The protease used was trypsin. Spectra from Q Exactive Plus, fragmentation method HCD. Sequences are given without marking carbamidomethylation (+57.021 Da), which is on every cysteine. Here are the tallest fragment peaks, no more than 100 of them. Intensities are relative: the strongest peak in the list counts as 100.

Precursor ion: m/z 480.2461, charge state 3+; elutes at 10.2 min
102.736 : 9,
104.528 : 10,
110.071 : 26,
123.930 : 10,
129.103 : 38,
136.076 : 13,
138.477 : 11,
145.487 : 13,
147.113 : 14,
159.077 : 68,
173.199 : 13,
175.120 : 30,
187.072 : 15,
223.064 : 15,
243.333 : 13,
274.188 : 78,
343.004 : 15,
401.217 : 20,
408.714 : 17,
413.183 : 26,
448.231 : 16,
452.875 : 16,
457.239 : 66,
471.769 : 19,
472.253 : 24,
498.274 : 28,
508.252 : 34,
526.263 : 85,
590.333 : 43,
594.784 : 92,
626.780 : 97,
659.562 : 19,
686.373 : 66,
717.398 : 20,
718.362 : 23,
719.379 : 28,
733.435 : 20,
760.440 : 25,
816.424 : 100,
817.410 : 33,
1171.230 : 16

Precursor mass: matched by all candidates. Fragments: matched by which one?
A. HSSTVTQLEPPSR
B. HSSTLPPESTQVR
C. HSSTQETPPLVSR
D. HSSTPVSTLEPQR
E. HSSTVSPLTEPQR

B fits best.

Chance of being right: 0.99
Matched peaks:
imm. H: 110.071
y1: 175.120
y2: 274.188
y7^2+: 408.714
b4: 413.183
y8-H2O^2+: 448.231
y8^2+: 457.239
b5-H2O: 508.252
b5: 526.263
y5: 590.333
y6: 719.379
y7: 816.424